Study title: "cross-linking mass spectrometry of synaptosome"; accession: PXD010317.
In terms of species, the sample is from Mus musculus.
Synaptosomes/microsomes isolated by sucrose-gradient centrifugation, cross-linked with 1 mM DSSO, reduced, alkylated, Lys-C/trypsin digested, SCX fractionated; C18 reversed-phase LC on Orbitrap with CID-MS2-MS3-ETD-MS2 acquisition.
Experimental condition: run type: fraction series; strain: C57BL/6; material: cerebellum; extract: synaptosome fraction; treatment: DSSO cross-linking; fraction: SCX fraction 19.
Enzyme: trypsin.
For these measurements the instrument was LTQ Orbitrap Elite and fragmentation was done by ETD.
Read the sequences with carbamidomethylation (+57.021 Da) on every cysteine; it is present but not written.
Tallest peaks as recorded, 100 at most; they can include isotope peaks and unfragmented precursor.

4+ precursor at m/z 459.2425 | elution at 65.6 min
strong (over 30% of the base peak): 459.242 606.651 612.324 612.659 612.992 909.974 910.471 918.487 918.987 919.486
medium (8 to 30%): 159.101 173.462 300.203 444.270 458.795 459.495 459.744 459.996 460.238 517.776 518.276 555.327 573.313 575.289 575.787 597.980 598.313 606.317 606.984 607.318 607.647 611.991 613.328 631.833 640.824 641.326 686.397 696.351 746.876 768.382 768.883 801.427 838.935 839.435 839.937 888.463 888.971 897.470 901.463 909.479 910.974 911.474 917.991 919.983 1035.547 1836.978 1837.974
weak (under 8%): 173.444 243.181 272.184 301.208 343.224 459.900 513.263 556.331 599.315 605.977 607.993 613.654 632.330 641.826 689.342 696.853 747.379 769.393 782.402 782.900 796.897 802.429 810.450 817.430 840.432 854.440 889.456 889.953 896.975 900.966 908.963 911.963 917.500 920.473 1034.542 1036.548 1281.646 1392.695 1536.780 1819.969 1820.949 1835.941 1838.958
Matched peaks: z1+ (159.101); z2+ (272.184); z3+ (343.224); z4+ (444.270); z5+ (573.313); z6+ (686.397); z7+ (801.427); z9++ (513.263); z12++ (640.824); z15++ (768.382); z16++ (796.897); c2+ (243.181); c3+ (300.203); c6+ (555.327); c9+ (810.450); c11+ (1034.542); c11++ (517.776); c12++ (575.289); c13++ (631.833); c14++ (696.351); c15++ (746.876); c16++ (782.402); c17++ (838.935); z7+H+ (802.429); z12+H+ (1281.646); z15+H+ (1536.780); p++++ (459.242); p+++ (611.991); c3+ 13C (301.208); p++++ 13C (459.495); p++++ 13C2 (459.744); p++++ 13C3 (459.996); c11++ 13C (518.276); c6+ 13C (556.331); c12++ 13C (575.787); c13++ 13C (632.330); z12++ 13C (641.326); z12++ 13C2 (641.826); c14++ 13C (696.853); c15++ 13C (747.379); z15++ 13C (768.883); c16++ 13C (782.900); c17++ 13C (839.435); c17++ 13C2 (839.937); c17++ 13C3 (840.432)
Match: KPGTPGTPGSHDLETALR 0.99
Mods: none; Molecular formula: C78H128N24O27; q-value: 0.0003; Order not fixed by the main ion series: K1-P2, T4-G6, T7-G9, S10-H11